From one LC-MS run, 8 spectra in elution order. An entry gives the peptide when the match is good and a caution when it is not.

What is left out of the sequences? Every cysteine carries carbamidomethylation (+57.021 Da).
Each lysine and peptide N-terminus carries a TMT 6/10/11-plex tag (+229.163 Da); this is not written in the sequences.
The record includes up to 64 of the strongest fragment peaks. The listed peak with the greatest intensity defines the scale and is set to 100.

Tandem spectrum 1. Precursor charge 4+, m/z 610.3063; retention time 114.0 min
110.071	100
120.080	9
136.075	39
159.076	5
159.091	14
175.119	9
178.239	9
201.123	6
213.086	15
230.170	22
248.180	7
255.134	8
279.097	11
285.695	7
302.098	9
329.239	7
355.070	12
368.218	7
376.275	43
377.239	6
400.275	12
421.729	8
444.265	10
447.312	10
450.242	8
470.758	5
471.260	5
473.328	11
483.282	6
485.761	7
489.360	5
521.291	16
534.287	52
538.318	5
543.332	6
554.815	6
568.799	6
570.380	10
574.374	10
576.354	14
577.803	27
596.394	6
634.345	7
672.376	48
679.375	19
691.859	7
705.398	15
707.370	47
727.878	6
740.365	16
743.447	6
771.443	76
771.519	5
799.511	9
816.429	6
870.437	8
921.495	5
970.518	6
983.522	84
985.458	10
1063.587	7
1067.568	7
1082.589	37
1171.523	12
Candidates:
* FSGWYDADLSPAGHEEAK (confidence 0.99)
Protein's organism: Felis catus; Observed mass: 2437.196 Da; Residues the ladder does not order: S2-G3
Peak labels:
110.071	100	immonium H
120.080	9	immonium F
136.075	39	immonium Y
159.076	5	unknown
159.091	14	immonium W
175.119	9	unknown
178.239	9	unknown
201.123	6	int LS
213.086	15	unknown
230.170	22	cleaved tag
248.180	7	unknown
255.134	8	unknown
279.097	11	int YD
285.695	7	unknown
302.098	9	int DAD
329.239	7	unknown
355.070	12	unknown
368.218	7	unknown
376.275	43	y_1
377.239	6	b_1
400.275	12	unknown
421.729	8	y_5++
444.265	10	unknown
447.312	10	y_2
450.242	8	y_6++
470.758	5	unknown
471.260	5	unknown
473.328	11	unknown
483.282	6	unknown
485.761	7	y_7++
489.360	5	unknown
521.291	16	b_3
534.287	52	y_8++
538.318	5	unknown
543.332	6	unknown
554.815	6	unknown
568.799	6	y_9-H2O++
570.380	10	unknown
574.374	10	unknown
576.354	14	y_3
577.803	27	y_9++
596.394	6	unknown
634.345	7	y_10++
672.376	48	unknown
679.375	19	a_4
691.859	7	y_11++
705.398	15	y_4
707.370	47	b_4
727.878	6	unknown
740.365	16	unknown
743.447	6	unknown
771.443	76	unknown
771.519	5	unknown
799.511	9	unknown
816.429	6	unknown
870.437	8	b_5
921.495	5	unknown
970.518	6	y_7
983.522	84	unknown
985.458	10	b_6
1063.587	7	unknown
1067.568	7	y_8
1082.589	37	unknown
1171.523	12	b_8

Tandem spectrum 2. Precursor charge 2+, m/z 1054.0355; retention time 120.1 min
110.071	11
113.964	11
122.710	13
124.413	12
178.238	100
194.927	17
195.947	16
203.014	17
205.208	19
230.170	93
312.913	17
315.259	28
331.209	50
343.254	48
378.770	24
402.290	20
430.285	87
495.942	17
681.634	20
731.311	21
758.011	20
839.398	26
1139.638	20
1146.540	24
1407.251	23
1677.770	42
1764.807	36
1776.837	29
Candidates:
* LSPPYSSPQEFAQDVGR (confidence 0.70)
Observed mass: 2106.056 Da
Peak labels:
110.071	11	unknown
113.964	11	unknown
122.710	13	unknown
124.413	12	unknown
178.238	100	unknown
194.927	17	unknown
195.947	16	unknown
203.014	17	unknown
205.208	19	unknown
230.170	93	cleaved tag
312.913	17	unknown
315.259	28	a_1
331.209	50	y_3
343.254	48	b_1
378.770	24	unknown
402.290	20	a_2
430.285	87	b_2
495.942	17	unknown
681.634	20	unknown
731.311	21	unknown
758.011	20	unknown
839.398	26	y_15++
1139.638	20	unknown
1146.540	24	y_10
1407.251	23	unknown
1677.770	42	y_15
1764.807	36	y_16
1776.837	29	b_14

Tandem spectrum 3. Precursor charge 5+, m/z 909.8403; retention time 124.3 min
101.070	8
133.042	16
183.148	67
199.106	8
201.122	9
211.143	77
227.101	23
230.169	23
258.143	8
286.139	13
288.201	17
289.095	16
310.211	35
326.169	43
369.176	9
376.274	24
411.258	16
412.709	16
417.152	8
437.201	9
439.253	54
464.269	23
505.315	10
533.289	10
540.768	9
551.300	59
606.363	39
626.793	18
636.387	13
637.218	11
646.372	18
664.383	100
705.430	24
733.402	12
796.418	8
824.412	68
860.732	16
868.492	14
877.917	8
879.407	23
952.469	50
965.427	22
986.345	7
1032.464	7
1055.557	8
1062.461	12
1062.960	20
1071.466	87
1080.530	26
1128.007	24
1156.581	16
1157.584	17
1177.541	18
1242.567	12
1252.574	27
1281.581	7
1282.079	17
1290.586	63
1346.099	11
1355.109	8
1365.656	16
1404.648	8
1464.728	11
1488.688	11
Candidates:
* YASICQQNGLVPIVEPEVLPDGDHDM[Oxidation]EHCQYVTEK (confidence 0.90)
Protein's organism: Felis catus; Observed mass: 4544.165 Da; Residues the ladder does not order: Y1-A2, N8-H28, C29-Q30
Peak labels:
101.070	8	immonium Q
133.042	16	immonium C(cam)
183.148	67	unknown
199.106	8	unknown
201.122	9	unknown
211.143	77	unknown
227.101	23	unknown
230.169	23	cleaved tag
258.143	8	unknown
286.139	13	unknown
288.201	17	unknown
289.095	16	unknown
310.211	35	int LVP
326.169	43	int VEP
369.176	9	unknown
376.274	24	y_1
411.258	16	unknown
412.709	16	unknown
417.152	8	int CQQ
437.201	9	unknown
439.253	54	int PIVE
464.269	23	b_2
505.315	10	y_2
533.289	10	b_3-H2O
540.768	9	unknown
551.300	59	b_3
606.363	39	y_3
626.793	18	unknown
636.387	13	a_4
637.218	11	int PDGDHD
646.372	18	b_4-H2O
664.383	100	b_4
705.430	24	y_4
733.402	12	unknown
796.418	8	a_5
824.412	68	b_5
860.732	16	unknown
868.492	14	y_5
877.917	8	unknown
879.407	23	unknown
952.469	50	b_6
965.427	22	unknown
986.345	7	unknown
1032.464	7	unknown
1055.557	8	unknown
1062.461	12	unknown
1062.960	20	unknown
1071.466	87	unknown
1080.530	26	b_7
1128.007	24	unknown
1156.581	16	y_7
1157.584	17	y_7 isotope
1177.541	18	b_8-NH3
1242.567	12	unknown
1252.574	27	unknown
1281.581	7	unknown
1282.079	17	unknown
1290.586	63	unknown
1346.099	11	unknown
1355.109	8	unknown
1365.656	16	unknown
1404.648	8	unknown
1464.728	11	unknown
1488.688	11	unknown

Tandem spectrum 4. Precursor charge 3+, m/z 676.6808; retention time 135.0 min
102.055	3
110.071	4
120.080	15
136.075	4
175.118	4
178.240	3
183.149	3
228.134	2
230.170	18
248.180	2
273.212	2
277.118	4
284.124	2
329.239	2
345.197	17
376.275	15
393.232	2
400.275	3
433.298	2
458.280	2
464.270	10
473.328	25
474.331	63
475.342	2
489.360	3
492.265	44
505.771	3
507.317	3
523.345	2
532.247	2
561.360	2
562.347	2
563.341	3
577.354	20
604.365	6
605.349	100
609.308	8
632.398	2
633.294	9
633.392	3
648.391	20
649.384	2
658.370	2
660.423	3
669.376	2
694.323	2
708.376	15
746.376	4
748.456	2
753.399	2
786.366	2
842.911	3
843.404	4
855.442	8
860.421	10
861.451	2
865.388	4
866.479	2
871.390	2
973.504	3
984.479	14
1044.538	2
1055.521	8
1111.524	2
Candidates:
* YSEVFEAINITNNER (confidence 0.99)
Protein's organism: Felis catus; Observed mass: 2027.021 Da; Residues the ladder does not order: S2-E3, N12-E14
Peak labels:
102.055	3	immonium E
110.071	4	unknown
120.080	15	immonium F
136.075	4	immonium Y
175.118	4	y_1
178.240	3	unknown
183.149	3	unknown
228.134	2	unknown
230.170	18	cleaved tag
248.180	2	unknown
273.212	2	unknown
277.118	4	unknown
284.124	2	unknown
329.239	2	unknown
345.197	17	unknown
376.275	15	unknown
393.232	2	b_1
400.275	3	unknown
433.298	2	unknown
458.280	2	unknown
464.270	10	unknown
473.328	25	unknown
474.331	63	unknown
475.342	2	unknown
489.360	3	unknown
492.265	44	unknown
505.771	3	unknown
507.317	3	unknown
523.345	2	unknown
532.247	2	y_4
561.360	2	unknown
562.347	2	unknown
563.341	3	unknown
577.354	20	unknown
604.365	6	unknown
605.349	100	unknown
609.308	8	b_3
632.398	2	unknown
633.294	9	y_5
633.392	3	unknown
648.391	20	unknown
649.384	2	unknown
658.370	2	unknown
660.423	3	unknown
669.376	2	unknown
694.323	2	unknown
708.376	15	b_4
746.376	4	y_6
748.456	2	unknown
753.399	2	unknown
786.366	2	unknown
842.911	3	unknown
843.404	4	unknown
855.442	8	b_5
860.421	10	y_7
861.451	2	unknown
865.388	4	unknown
866.479	2	unknown
871.390	2	unknown
973.504	3	y_8
984.479	14	b_6
1044.538	2	y_9
1055.521	8	b_7
1111.524	2	unknown

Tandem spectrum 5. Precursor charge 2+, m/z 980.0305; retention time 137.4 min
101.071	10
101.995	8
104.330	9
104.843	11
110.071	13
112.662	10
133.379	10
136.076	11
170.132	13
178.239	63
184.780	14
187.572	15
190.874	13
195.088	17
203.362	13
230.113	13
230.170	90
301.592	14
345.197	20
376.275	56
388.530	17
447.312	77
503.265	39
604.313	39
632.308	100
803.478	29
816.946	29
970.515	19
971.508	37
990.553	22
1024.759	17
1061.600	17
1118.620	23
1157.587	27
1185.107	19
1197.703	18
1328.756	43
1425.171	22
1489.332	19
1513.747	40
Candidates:
* DSAEPLGAWLQDAK (confidence 0.99)
Protein's organism: Felis catus; Observed mass: 1958.046 Da; Residues the ladder does not order: S2-A3, P5-W9, L10-D12
Peak labels:
101.071	10	immonium Q
101.995	8	unknown
104.330	9	unknown
104.843	11	unknown
110.071	13	unknown
112.662	10	unknown
133.379	10	unknown
136.076	11	unknown
170.132	13	unknown
178.239	63	unknown
184.780	14	unknown
187.572	15	unknown
190.874	13	unknown
195.088	17	unknown
203.362	13	unknown
230.113	13	unknown
230.170	90	cleaved tag
301.592	14	unknown
345.197	20	b_1
376.275	56	y_1
388.530	17	unknown
447.312	77	y_2
503.265	39	b_3
604.313	39	a_4
632.308	100	b_4
803.478	29	y_5
816.946	29	unknown
970.515	19	unknown
971.508	37	unknown
990.553	22	unknown
1024.759	17	unknown
1061.600	17	unknown
1118.620	23	unknown
1157.587	27	unknown
1185.107	19	unknown
1197.703	18	unknown
1328.756	43	unknown
1425.171	22	unknown
1489.332	19	unknown
1513.747	40	unknown

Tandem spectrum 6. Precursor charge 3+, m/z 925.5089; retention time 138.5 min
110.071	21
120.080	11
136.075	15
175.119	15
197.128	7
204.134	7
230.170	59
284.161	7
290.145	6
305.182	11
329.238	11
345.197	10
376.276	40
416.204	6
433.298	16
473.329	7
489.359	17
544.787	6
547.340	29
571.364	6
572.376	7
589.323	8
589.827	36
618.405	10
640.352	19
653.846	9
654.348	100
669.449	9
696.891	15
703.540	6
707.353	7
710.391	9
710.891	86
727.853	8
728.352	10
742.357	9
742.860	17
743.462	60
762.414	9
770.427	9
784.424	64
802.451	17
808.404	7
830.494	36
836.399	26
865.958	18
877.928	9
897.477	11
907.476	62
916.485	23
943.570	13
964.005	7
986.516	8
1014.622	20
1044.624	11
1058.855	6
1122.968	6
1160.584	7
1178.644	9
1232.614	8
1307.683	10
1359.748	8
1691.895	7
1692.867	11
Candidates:
* DKPTYDEIFYTLSPVNGK (confidence 0.99)
Protein's organism: Felis catus; Observed mass: 2773.505 Da; Residues the ladder does not order: K2-D6, P14-V15
Peak labels:
110.071	21	unknown
120.080	11	immonium F
136.075	15	immonium Y
175.119	15	unknown
197.128	7	int PV
204.134	7	unknown
230.170	59	cleaved tag
284.161	7	int SPV
290.145	6	unknown
305.182	11	unknown
329.238	11	unknown
345.197	10	b_1
376.276	40	y_1
416.204	6	unknown
433.298	16	y_2
473.329	7	unknown
489.359	17	unknown
544.787	6	unknown
547.340	29	y_3
571.364	6	unknown
572.376	7	unknown
589.323	8	unknown
589.827	36	b_6++
618.405	10	unknown
640.352	19	unknown
653.846	9	unknown
654.348	100	b_7++
669.449	9	unknown
696.891	15	unknown
703.540	6	unknown
707.353	7	unknown
710.391	9	unknown
710.891	86	b_8++
727.853	8	unknown
728.352	10	unknown
742.357	9	unknown
742.860	17	unknown
743.462	60	y_5
762.414	9	unknown
770.427	9	unknown
784.424	64	b_9++
802.451	17	unknown
808.404	7	unknown
830.494	36	y_6
836.399	26	unknown
865.958	18	b_10++
877.928	9	unknown
897.477	11	unknown
907.476	62	b_11-H2O++
916.485	23	b_11++
943.570	13	y_7
964.005	7	unknown
986.516	8	unknown
1014.622	20	unknown
1044.624	11	y_8
1058.855	6	unknown
1122.968	6	unknown
1160.584	7	unknown
1178.644	9	b_6
1232.614	8	unknown
1307.683	10	b_7
1359.748	8	unknown
1691.895	7	unknown
1692.867	11	unknown

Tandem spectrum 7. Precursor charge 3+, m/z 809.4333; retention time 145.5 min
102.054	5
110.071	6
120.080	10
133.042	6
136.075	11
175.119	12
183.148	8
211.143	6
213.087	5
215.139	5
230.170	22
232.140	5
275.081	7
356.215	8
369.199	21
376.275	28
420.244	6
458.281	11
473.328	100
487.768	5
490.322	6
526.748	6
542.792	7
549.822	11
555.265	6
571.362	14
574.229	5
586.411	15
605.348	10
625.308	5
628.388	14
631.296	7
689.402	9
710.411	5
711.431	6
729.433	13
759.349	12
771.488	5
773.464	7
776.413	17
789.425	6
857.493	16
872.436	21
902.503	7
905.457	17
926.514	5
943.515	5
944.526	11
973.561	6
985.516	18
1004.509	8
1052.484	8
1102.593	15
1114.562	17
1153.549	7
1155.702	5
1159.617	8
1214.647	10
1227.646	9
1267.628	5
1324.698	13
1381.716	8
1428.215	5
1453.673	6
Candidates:
* DLLGTQSTGPLELLQFDHGR (confidence 0.99)
Protein's organism: Felis catus; Observed mass: 2425.278 Da; Residues the ladder does not order: D1-L2, F16-D17
Peak labels:
102.054	5	immonium E
110.071	6	immonium H
120.080	10	immonium F
133.042	6	unknown
136.075	11	unknown
175.119	12	y_1
183.148	8	unknown
211.143	6	unknown
213.087	5	unknown
215.139	5	unknown
230.170	22	cleaved tag
232.140	5	y_2
275.081	7	unknown
356.215	8	int LEL
369.199	21	y_3
376.275	28	unknown
420.244	6	unknown
458.281	11	b_2
473.328	100	unknown
487.768	5	unknown
490.322	6	unknown
526.748	6	unknown
542.792	7	unknown
549.822	11	unknown
555.265	6	unknown
571.362	14	b_3
574.229	5	unknown
586.411	15	unknown
605.348	10	unknown
625.308	5	unknown
628.388	14	b_4
631.296	7	y_5
689.402	9	unknown
710.411	5	unknown
711.431	6	unknown
729.433	13	b_5
759.349	12	y_6
771.488	5	unknown
773.464	7	unknown
776.413	17	unknown
789.425	6	unknown
857.493	16	b_6
872.436	21	y_7
902.503	7	unknown
905.457	17	unknown
926.514	5	b_7-H2O
943.515	5	unknown
944.526	11	b_7
973.561	6	unknown
985.516	18	y_8
1004.509	8	unknown
1052.484	8	unknown
1102.593	15	b_9
1114.562	17	y_9
1153.549	7	unknown
1155.702	5	unknown
1159.617	8	unknown
1214.647	10	unknown
1227.646	9	y_10
1267.628	5	unknown
1324.698	13	y_11
1381.716	8	y_12
1428.215	5	unknown
1453.673	6	unknown
Probably co-isolated: FLDGNEM[Oxidation]TLADCNLLPK [z=3] - 376.28 -> y_1 | 473.33 -> y_2 | 490.32 -> b_2 | 586.41 -> y_3 | 605.35 -> b_3 | 776.41 -> b_5 | 905.46 -> b_6 | 1052.48 -> b_7

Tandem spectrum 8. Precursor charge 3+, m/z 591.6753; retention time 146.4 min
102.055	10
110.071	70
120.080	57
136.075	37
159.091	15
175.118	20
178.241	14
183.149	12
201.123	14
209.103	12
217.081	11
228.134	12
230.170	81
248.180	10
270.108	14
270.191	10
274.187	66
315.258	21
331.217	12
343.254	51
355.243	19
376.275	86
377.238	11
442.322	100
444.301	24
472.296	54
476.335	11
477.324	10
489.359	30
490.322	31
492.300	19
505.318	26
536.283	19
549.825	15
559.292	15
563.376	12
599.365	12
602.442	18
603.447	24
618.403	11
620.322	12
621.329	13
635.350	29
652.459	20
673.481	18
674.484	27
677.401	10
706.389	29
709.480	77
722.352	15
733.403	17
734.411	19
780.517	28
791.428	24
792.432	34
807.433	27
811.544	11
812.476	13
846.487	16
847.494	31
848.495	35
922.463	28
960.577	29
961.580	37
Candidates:
* LVPLGAADTAVFDVR (confidence 0.99)
Protein's organism: Felis catus; Observed mass: 1772.004 Da; Residues the ladder does not order: P3-L4, F12-D13
Peak labels:
102.055	10	unknown
110.071	70	unknown
120.080	57	immonium F
136.075	37	unknown
159.091	15	unknown
175.118	20	y_1
178.241	14	unknown
183.149	12	unknown
201.123	14	unknown
209.103	12	unknown
217.081	11	unknown
228.134	12	unknown
230.170	81	cleaved tag
248.180	10	unknown
270.108	14	unknown
270.191	10	unknown
274.187	66	y_2
315.258	21	a_1
331.217	12	unknown
343.254	51	b_1
355.243	19	unknown
376.275	86	unknown
377.238	11	unknown
442.322	100	b_2
444.301	24	unknown
472.296	54	unknown
476.335	11	unknown
477.324	10	unknown
489.359	30	unknown
490.322	31	unknown
492.300	19	unknown
505.318	26	unknown
536.283	19	y_4
549.825	15	unknown
559.292	15	unknown
563.376	12	unknown
599.365	12	unknown
602.442	18	unknown
603.447	24	unknown
618.403	11	unknown
620.322	12	unknown
621.329	13	unknown
635.350	29	y_5
652.459	20	b_4
673.481	18	unknown
674.484	27	unknown
677.401	10	unknown
706.389	29	y_6
709.480	77	b_5
722.352	15	unknown
733.403	17	unknown
734.411	19	unknown
780.517	28	b_6
791.428	24	unknown
792.432	34	unknown
807.433	27	y_7
811.544	11	unknown
812.476	13	unknown
846.487	16	unknown
847.494	31	unknown
848.495	35	unknown
922.463	28	y_8
960.577	29	unknown
961.580	37	unknown
Probably co-isolated: EGGFLLLHALLK [z=3] - 376.28 -> y_1 | 489.36 -> y_2 | 602.44 -> y_3 | 620.32 -> b_4 | 673.48 -> y_4 | 733.40 -> b_5 | 846.49 -> b_6

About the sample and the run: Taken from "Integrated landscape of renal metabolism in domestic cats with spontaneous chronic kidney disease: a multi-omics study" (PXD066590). The sample was obtained from Felis catus. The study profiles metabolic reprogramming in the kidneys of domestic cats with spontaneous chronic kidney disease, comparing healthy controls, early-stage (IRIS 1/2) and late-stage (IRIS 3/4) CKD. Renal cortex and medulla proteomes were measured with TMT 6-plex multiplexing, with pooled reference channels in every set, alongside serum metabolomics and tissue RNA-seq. Sample details: material: kidney cortex. Proteolytic enzyme: trypsin. The instrument in this experiment was Orbitrap Fusion Lumos.